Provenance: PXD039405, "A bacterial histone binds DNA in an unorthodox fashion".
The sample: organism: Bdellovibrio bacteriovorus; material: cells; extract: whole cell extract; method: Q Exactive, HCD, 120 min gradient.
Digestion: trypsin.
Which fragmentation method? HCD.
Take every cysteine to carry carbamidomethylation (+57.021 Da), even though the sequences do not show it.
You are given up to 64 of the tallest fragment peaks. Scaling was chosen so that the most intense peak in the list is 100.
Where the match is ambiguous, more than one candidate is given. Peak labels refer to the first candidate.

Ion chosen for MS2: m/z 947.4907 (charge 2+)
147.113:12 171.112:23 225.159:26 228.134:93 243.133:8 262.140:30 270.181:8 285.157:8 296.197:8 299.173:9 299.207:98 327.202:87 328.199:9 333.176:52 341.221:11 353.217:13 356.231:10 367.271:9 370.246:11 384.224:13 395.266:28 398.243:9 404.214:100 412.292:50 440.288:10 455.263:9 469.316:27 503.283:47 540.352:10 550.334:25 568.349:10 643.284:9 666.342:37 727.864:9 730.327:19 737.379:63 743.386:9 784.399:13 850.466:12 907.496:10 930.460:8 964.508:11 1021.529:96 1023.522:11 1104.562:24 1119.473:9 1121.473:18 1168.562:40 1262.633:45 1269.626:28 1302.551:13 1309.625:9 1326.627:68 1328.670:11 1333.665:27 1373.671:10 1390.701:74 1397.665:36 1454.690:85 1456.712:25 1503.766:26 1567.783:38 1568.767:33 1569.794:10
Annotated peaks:
y1 147.11
y2 262.14
y3 333.18
y4 404.21
y5 503.28
y6 666.34
y7 737.38
y8 850.47
y9 907.50
y10 964.51
y11 1021.53
y12 1168.56
y13 1269.63
y14 1326.63
y15 1397.67
y16 1454.69
y16^2 727.86
y17 1567.78
y17^2 784.40
b2 171.11
b3 228.13
b4 327.20
b5 440.29
b7 568.35
b11 930.46
y12-CH4SO 1104.56
y14-CH4SO 1262.63
y14-NH3 1309.63
y15-CH4SO 1333.67
y16-CH4SO 1390.70
b7-H2O 550.33
b16-H2O 1373.67
a4 299.21
a5 412.29
a7 540.35
int(LGV) 270.18
int(GGGI) 285.16
int(LGAG) 299.17
int(VLGA) 341.22
Candidates, best first:
#1 GLGVLGAGTM(ox)GGGIAYVAADK | firm
PTMs: oxidation on M10
Molecular formula: C82H136N22O27S
Precursor mass error: +0.1 ppm
Intensity explained: 79%
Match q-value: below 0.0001
Taxon: Bdellovibrio bacteriovorus
Residues the ladder does not order: G1-L2